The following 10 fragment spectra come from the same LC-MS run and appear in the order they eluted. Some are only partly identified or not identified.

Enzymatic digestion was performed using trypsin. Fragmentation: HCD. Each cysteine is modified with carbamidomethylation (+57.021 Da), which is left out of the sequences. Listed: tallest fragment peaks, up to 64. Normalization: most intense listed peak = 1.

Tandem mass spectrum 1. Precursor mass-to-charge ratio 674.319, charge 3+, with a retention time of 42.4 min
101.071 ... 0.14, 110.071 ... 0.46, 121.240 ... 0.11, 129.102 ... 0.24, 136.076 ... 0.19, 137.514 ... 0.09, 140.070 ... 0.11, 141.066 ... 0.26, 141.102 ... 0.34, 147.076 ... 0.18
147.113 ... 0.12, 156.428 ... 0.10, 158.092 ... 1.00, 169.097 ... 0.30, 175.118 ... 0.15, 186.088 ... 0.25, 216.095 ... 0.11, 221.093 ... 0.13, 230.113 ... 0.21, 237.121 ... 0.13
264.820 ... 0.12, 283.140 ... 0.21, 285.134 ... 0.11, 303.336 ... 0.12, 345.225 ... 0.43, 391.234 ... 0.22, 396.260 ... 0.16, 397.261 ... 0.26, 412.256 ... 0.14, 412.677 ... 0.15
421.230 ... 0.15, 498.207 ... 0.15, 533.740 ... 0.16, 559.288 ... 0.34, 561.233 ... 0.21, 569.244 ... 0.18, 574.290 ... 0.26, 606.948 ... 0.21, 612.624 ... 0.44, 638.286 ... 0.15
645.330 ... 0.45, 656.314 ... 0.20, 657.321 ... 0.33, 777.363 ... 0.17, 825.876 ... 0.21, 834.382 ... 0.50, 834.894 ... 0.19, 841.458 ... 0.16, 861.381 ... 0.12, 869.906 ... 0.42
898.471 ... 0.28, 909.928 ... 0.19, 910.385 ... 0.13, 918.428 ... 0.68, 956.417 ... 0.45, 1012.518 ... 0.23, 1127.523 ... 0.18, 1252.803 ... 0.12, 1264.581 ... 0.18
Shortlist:
  NAPANSTTHDNGPVANDGLR | 99%
PTMs: none
Calculated monoisotopic mass: 2019.9358 Da
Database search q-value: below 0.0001
Precursor neutral mass: 2019.935 Da
Peak labels: {"immonium H": 110.071, "internal-AP-28": 141.102, "a(2)": 158.092, "internal-AP": 169.097, "y(1)": 175.118, "b(2)": 186.088, "b(3)": 283.140, "y(3)": 345.225, "y(8)^2+": 421.230, "y(5)": 574.290, "y(18)^3+": 612.624, "b(7)-18": 638.286, "y(6)": 645.330, "y(15)^2+": 777.363, "y(16)-17^2+": 825.876, "y(16)^2+": 834.382, "y(8)": 841.458, "y(17)-17^2+": 861.381, "y(17)^2+": 869.906, "y(9)": 898.471, "y(18)-17^2+": 909.928, "y(18)^2+": 918.428, "y(10)": 1012.518, "y(11)": 1127.523, "y(12)": 1264.581}

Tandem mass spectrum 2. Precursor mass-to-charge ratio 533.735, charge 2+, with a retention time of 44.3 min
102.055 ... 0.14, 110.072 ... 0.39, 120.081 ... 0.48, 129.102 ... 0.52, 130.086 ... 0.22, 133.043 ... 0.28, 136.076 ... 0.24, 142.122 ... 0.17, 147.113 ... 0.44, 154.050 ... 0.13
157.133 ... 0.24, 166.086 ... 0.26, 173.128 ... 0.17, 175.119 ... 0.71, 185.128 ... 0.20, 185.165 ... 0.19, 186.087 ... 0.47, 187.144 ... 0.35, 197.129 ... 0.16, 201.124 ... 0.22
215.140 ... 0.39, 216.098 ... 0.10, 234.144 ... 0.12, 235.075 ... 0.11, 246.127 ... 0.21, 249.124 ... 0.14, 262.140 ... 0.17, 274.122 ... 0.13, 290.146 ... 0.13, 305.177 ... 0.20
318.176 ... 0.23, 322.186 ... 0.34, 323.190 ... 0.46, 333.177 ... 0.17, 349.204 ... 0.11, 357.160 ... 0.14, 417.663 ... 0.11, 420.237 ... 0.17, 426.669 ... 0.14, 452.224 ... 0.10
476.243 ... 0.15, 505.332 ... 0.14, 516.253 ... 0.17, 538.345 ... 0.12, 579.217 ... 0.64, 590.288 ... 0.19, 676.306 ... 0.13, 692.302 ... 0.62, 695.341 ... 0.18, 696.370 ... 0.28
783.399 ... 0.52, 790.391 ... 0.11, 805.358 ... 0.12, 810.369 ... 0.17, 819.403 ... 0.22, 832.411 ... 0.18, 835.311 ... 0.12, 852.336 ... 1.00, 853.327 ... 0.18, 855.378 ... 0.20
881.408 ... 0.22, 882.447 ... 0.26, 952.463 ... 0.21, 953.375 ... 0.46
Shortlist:
  LTCLCEDR | 99%
PTMs: only the fixed ones
Calculated monoisotopic mass: 1065.4583 Da
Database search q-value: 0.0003
Precursor neutral mass: 1065.455 Da
Peak labels: {"immonium E": 102.055, "immonium C(cam)": 133.043, "y(1)": 175.119, "a(2)": 187.144, "b(2)-18": 197.129, "b(2)": 215.140, "y(2)": 290.146, "b(3)-18": 357.160, "y(6)-18^2+": 417.663, "y(6)^2+": 426.669, "y(4)": 579.217, "y(5)": 692.302, "y(6)-17": 835.311, "y(6)": 852.336, "y(7)": 953.375}

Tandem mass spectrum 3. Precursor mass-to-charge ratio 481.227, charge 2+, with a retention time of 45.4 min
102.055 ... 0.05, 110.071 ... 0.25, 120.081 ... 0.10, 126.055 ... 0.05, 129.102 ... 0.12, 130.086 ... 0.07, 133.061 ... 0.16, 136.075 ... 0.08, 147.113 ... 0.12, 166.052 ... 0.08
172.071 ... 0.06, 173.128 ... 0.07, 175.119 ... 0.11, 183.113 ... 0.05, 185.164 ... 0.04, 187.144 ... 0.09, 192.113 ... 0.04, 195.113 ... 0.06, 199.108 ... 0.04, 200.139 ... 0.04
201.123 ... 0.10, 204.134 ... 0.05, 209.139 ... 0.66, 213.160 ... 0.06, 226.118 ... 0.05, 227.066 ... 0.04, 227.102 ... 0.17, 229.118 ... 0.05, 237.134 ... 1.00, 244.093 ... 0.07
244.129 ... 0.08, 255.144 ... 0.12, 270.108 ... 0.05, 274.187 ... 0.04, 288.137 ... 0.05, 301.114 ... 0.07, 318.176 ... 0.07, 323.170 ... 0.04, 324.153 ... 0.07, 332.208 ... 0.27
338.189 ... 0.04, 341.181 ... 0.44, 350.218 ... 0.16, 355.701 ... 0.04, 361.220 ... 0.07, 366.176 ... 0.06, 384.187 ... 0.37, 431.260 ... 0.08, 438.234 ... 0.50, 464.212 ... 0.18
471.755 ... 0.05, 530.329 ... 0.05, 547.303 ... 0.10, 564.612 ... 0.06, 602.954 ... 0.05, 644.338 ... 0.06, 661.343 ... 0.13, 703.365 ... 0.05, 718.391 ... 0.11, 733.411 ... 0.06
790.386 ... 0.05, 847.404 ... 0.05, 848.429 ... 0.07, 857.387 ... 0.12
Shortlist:
  NGENWSVR | 90%
PTMs: none
Calculated monoisotopic mass: 960.4413 Da
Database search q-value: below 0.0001
Precursor neutral mass: 960.439 Da
Peak labels: {"immonium E": 102.055, "b(2)": 172.071, "y(1)": 175.119, "y(2)": 274.187, "b(3)": 301.114, "y(3)": 361.220, "y(4)": 547.303, "y(5)": 661.343, "y(6)": 790.386, "y(7)": 847.404}

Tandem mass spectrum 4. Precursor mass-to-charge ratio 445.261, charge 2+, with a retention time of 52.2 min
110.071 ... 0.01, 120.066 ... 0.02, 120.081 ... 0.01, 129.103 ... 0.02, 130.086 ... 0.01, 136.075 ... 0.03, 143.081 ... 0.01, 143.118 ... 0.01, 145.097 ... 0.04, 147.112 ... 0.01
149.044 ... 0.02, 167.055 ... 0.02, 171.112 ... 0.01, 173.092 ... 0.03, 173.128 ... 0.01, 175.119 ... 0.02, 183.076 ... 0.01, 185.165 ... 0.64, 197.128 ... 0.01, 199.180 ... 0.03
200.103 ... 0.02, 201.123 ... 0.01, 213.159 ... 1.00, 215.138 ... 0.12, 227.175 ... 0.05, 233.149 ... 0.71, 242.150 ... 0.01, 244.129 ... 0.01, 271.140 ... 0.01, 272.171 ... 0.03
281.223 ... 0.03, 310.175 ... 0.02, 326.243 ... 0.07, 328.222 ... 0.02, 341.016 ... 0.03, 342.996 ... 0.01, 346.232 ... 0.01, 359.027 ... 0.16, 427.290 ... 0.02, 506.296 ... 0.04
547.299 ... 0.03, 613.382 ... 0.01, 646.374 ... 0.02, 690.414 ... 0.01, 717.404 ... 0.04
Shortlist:
  AQAIPVYK | 75%
  AQAEKSKK | 15%
Precursor neutral mass: 888.507 Da
Peak labels (best match): {"y(1)-18": 129.103, "y(1)-17": 130.086, "immonium Y": 136.075, "y(1)": 147.112, "b(2)-17": 183.076, "b(2)": 200.103, "b(3)": 271.140, "y(2)": 310.175, "y(4)": 506.296, "y(6)": 690.414}

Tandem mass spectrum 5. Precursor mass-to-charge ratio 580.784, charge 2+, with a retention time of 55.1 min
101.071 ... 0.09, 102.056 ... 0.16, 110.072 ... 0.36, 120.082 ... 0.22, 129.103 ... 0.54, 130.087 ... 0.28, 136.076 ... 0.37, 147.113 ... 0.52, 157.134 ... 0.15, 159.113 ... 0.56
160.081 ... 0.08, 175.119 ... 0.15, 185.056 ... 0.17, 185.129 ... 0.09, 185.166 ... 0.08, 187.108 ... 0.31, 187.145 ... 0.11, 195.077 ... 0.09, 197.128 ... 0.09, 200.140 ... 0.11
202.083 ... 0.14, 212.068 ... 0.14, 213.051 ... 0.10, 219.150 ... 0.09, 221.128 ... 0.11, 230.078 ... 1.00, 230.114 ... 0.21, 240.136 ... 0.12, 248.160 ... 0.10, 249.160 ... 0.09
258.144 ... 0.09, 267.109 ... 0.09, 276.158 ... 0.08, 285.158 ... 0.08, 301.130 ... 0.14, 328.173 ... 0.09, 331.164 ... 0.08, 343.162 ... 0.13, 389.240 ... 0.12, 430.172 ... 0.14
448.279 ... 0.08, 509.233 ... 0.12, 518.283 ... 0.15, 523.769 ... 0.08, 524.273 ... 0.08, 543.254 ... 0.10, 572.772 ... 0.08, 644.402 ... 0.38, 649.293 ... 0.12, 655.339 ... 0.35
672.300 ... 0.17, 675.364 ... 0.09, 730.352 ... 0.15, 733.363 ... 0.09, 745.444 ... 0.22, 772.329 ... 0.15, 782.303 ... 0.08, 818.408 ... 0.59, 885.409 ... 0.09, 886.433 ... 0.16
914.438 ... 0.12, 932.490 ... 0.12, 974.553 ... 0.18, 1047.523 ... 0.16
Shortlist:
  DNIYHELEK | 99%
PTMs: none
Calculated monoisotopic mass: 1159.5510 Da
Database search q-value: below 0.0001
Precursor neutral mass: 1159.553 Da
Peak labels: {"immonium E": 102.056, "immonium H": 110.072, "y(1)-18": 129.103, "y(1)-17": 130.087, "immonium Y": 136.076, "y(1)": 147.113, "a(2)": 202.083, "b(2)-18": 212.068, "b(2)-17": 213.051, "b(2)": 230.078, "y(2)-18": 258.144, "internal-HE": 267.109, "y(2)": 276.158, "internal-YH": 301.130, "y(5)^2+": 328.173, "b(3)": 343.162, "y(3)": 389.240, "internal-YHE": 430.172, "internal-HELE": 509.233, "y(4)": 518.283, "internal-IYHE": 543.254, "y(5)": 655.339, "b(6)": 772.329, "y(6)": 818.408, "b(7)": 885.409}

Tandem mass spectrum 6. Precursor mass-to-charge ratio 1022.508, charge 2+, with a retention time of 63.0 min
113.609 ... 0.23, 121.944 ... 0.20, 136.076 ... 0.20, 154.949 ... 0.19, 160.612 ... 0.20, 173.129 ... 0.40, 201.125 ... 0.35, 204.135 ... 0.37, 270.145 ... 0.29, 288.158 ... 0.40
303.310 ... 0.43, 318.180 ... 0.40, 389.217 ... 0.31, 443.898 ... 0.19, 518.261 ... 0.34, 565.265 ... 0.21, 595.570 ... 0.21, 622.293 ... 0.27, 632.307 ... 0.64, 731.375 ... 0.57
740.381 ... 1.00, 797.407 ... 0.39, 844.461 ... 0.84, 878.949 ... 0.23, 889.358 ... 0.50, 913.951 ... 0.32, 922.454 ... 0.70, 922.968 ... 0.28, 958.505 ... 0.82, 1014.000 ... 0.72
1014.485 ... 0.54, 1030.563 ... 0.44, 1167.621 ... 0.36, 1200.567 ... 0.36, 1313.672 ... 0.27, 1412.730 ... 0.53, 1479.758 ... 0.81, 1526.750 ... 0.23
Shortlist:
  SISYNPSQHSVLVNEANGK | 99%
PTMs: none
Calculated monoisotopic mass: 2043.0021 Da
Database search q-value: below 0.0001
Precursor neutral mass: 2043.001 Da
Peak labels: {"immonium Y": 136.076, "a(2)": 173.129, "b(2)": 201.125, "y(2)": 204.135, "b(3)-18": 270.145, "b(3)": 288.158, "y(3)": 318.180, "y(4)": 389.217, "y(5)": 518.261, "b(5)": 565.265, "y(6)": 632.307, "y(7)": 731.375, "y(14)^2+": 740.381, "y(15)^2+": 797.407, "y(8)": 844.461, "y(16)^2+": 878.949, "y(17)-17^2+": 913.951, "y(17)^2+": 922.454, "parent-17^2+": 1014.000, "b(9)": 1014.485, "y(10)": 1030.563, "y(11)": 1167.621, "b(11)": 1200.567, "b(12)": 1313.672, "b(13)": 1412.730, "y(14)": 1479.758, "b(14)": 1526.750}

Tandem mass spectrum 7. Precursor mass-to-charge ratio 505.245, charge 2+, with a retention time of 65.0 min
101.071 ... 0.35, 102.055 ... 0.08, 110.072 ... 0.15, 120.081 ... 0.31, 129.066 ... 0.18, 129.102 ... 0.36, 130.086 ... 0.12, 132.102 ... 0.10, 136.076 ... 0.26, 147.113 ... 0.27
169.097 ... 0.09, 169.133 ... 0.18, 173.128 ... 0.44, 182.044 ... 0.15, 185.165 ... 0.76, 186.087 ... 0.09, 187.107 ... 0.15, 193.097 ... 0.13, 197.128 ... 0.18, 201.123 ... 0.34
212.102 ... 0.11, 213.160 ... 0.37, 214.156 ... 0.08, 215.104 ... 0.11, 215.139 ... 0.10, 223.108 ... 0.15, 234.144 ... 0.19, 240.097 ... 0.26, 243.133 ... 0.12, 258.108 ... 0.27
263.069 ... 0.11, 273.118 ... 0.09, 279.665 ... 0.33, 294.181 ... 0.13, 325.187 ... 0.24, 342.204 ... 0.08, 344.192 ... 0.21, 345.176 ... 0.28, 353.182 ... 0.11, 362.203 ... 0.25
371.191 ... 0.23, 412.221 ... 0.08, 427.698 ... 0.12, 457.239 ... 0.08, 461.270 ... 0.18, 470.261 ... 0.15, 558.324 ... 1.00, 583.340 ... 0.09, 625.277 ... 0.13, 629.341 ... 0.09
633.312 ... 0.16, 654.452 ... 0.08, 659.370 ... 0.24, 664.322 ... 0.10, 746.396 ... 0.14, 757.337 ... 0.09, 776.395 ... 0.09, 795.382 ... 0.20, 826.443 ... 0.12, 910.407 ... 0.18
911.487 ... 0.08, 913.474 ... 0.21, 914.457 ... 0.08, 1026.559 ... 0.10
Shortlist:
  VDGLSEDFK | 90%
PTMs: none
Calculated monoisotopic mass: 1008.4764 Da
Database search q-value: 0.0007
Precursor neutral mass: 1008.475 Da
Peak labels: {"immonium E": 102.055, "immonium F": 120.081, "y(1)-18": 129.102, "y(1)-17": 130.086, "y(1)": 147.113, "a(2)": 187.107, "b(2)": 215.104, "y(2)": 294.181, "y(5)": 625.277, "y(7)": 795.382, "y(8)": 910.407}

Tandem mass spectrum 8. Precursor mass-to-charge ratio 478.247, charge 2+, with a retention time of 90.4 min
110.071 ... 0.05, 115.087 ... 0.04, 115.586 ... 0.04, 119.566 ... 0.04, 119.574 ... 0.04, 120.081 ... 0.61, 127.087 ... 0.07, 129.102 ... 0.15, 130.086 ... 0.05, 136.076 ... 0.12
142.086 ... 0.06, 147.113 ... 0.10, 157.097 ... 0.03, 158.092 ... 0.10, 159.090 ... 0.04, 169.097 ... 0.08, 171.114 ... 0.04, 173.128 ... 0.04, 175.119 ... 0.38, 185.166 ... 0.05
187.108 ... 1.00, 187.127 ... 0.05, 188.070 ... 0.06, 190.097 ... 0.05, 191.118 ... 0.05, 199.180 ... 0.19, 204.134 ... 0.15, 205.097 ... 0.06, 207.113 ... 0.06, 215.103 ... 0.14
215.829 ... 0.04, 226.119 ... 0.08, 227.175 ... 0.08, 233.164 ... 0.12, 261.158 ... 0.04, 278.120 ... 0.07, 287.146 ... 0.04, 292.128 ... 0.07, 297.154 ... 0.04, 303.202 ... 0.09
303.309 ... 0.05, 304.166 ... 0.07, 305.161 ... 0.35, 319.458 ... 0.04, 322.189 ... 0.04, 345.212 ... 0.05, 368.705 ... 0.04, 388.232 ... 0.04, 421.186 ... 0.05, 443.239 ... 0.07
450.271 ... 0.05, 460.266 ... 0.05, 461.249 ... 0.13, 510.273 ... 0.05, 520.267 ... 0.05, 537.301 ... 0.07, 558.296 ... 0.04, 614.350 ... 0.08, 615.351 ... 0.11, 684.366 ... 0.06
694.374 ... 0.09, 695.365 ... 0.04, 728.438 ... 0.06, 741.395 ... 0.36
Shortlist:
  DVGFSFVGK | 99%
PTMs: none
Calculated monoisotopic mass: 954.4811 Da
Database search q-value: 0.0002
Precursor neutral mass: 954.479 Da
Peak labels: {"immonium F": 120.081, "y(1)-18": 129.102, "y(1)-17": 130.086, "y(1)": 147.113, "internal-VG": 157.097, "a(2)": 187.108, "y(2)": 204.134, "internal-GF": 205.097, "b(2)": 215.103, "internal-GFS": 292.128, "y(3)": 303.202, "internal-VGF": 304.166, "y(4)": 450.271, "y(5)": 537.301, "y(6)": 684.366, "y(7)": 741.395}

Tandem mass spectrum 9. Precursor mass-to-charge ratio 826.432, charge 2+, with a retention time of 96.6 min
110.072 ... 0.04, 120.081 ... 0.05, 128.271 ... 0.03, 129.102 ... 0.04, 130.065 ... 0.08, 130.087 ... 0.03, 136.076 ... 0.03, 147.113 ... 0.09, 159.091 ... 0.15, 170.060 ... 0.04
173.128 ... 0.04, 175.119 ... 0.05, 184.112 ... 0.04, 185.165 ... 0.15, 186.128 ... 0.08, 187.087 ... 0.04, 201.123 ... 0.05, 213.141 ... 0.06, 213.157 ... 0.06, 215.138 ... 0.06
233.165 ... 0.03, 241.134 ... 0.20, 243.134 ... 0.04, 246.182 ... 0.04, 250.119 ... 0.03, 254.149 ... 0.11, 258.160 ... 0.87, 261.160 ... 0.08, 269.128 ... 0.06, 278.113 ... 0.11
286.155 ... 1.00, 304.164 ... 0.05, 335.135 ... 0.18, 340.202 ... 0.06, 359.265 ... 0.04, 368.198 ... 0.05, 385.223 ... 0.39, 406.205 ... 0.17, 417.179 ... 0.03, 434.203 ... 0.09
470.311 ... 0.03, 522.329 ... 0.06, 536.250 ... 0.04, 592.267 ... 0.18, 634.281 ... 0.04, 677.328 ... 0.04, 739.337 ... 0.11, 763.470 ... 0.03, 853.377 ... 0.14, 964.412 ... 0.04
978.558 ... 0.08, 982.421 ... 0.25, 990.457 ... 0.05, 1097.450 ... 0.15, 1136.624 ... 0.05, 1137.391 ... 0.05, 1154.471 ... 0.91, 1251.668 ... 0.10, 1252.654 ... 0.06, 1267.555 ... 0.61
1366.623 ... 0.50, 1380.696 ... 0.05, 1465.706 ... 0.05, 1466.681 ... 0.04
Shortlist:
  ASLEDGTSQLQYLVK | 90%
PTMs: none
Calculated monoisotopic mass: 1650.8465 Da
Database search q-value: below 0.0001
Precursor neutral mass: 1650.849 Da
Peak labels: {"y(1)-18": 129.102, "y(1)-17": 130.087, "immonium Y": 136.076, "y(1)": 147.113, "y(2)": 246.182, "b(3)-18": 254.149, "y(3)": 359.265, "y(4)": 522.329, "y(6)": 763.470, "y(8)": 978.558, "y(10)": 1136.624, "y(11)": 1251.668, "y(12)": 1380.696}

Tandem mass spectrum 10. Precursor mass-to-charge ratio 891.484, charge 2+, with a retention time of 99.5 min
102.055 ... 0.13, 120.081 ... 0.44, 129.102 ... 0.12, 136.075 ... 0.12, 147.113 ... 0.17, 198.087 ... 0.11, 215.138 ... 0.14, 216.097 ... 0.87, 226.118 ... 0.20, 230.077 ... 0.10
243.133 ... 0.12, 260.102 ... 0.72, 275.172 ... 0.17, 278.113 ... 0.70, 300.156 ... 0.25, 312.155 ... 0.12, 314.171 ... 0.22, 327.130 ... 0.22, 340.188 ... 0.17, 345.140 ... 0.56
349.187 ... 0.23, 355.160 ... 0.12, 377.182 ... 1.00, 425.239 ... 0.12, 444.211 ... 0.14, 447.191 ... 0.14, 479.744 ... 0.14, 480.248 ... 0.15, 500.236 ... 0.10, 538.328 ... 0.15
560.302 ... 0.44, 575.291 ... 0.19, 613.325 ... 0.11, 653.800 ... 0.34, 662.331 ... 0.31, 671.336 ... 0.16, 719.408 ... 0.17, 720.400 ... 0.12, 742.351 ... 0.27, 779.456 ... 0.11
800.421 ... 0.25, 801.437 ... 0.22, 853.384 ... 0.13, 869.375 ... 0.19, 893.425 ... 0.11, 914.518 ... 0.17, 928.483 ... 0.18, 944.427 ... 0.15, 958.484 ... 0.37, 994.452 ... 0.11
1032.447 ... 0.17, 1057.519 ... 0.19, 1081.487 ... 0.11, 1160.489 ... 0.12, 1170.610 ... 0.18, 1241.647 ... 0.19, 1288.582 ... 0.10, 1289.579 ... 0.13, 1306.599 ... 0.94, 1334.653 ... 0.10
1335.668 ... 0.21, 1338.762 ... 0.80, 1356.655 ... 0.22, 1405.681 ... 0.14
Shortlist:
  NTEVPVDIIIQPSAASK | 90%
PTMs: none
Calculated monoisotopic mass: 1780.9571 Da
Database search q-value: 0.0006
Precursor neutral mass: 1780.953 Da
Peak labels: {"immonium E": 102.055, "y(1)-18": 129.102, "y(1)": 147.113, "b(2)-18": 198.087, "b(2)": 216.097, "internal-PVD": 312.155, "b(3)-18": 327.130, "b(3)": 345.140, "internal-EVPV": 425.239, "b(4)": 444.211, "y(6)": 560.302, "y(7)-17": 671.336, "y(14)^2+": 719.408, "y(8)": 801.437, "y(9)": 914.518, "y(13)": 1338.762}